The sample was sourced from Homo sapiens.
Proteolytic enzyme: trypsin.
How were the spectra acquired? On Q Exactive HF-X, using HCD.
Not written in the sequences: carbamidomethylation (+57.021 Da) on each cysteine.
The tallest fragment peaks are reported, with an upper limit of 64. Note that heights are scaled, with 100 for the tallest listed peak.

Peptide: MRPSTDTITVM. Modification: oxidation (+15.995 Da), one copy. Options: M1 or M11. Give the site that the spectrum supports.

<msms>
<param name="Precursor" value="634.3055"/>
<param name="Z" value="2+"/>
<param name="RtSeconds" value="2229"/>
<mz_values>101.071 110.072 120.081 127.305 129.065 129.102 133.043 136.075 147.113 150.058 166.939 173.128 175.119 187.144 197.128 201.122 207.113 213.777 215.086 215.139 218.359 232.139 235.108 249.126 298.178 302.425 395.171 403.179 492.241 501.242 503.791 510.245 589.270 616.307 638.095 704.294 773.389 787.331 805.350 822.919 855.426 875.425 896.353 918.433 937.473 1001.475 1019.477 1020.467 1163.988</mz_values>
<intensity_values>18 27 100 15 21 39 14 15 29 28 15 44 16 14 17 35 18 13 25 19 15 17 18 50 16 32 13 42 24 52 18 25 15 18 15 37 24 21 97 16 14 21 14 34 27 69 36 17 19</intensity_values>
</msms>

Take y2+ at 249.126, b7++ at 403.179 and b7+ at 805.350: this evidence fits M1 and not M11. The modification sits at M1, so the peptide is M[Oxidation]RPSTDTITVM.

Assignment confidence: 95%
Explained peaks:
mz,ion
805.350,b7+
1001.475,b9-H2O+
501.242,b9-H2O++
249.126,y2+
403.179,b7++
704.294,b6+
1019.477,b9+
918.433,b8+
150.058,y1+
510.245,b9++
787.331,b7-H2O+
589.270,b5+